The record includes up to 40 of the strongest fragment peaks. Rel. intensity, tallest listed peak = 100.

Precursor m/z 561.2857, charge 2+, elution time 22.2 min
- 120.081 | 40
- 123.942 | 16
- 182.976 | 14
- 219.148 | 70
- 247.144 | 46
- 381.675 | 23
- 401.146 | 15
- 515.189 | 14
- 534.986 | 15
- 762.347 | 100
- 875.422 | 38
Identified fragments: 762.347 y7, 381.675 y7²⁺, 875.422 y8 +L, 247.144 b2 +FV, 219.148 a2, 515.189 int PNACE, 120.081 imm F
Suggested sequence: FVLPNACETK, probability 60% / other, probability 40%
Neutral mass: 1120.557 Da

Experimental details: Source species: Eubacterium maltosivorans. Digestion: trypsin. The instrument was Orbitrap Exploris 480, and the fragmentation method was HCD.